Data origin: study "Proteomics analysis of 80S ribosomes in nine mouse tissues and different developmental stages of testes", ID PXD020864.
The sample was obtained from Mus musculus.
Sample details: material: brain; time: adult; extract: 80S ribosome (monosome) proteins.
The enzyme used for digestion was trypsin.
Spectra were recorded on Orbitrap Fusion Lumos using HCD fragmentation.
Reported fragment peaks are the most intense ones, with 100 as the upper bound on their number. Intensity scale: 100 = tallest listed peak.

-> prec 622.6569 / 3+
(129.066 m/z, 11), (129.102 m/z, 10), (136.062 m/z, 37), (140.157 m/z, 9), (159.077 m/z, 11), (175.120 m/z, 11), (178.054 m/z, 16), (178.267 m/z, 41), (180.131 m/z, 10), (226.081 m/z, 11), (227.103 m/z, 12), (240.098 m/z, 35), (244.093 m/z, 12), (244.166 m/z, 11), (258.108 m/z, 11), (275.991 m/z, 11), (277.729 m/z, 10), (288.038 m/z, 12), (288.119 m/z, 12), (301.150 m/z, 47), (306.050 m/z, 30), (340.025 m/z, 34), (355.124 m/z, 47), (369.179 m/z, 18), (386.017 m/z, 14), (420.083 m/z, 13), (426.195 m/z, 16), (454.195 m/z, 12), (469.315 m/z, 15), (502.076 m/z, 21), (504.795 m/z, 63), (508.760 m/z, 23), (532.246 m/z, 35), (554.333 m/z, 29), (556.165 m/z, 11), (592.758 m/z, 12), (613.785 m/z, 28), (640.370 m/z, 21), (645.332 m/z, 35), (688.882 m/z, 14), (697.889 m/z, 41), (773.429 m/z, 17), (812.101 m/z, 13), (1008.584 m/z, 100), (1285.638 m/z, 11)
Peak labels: 244.166: y(2) +PK, 469.315: y(4) +PK, 1008.584: y(9), 504.795: y(9)++, 554.333: y(10)++ +V, 640.370: y(12)++ +AT, 697.889: y(13)++ +D, 258.108: b(2) +EQ, 129.102: y(1)-H2O, 688.882: y(13)-H2O++, 240.098: b(2)-H2O, 355.124: b(3)-H2O, 454.195: b(4)-H2O, 288.119: internal-DAT
Best candidate: EQDVDATVPENAKPKPK
Estimated confidence: high, 90%
Modifications: none
Molecular formula: C80H132N22O29
Calculated monoisotopic mass: 1864.9531 Da
Precursor error: -2.2 ppm
Backbone bonds with an ion: 7 of 16
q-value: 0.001
Precursor neutral mass: 1864.949 Da
Order not fixed by the main ion series: E1-Q2, D3-V4, A6-T7, P9-K13, P14-K15, P16-K17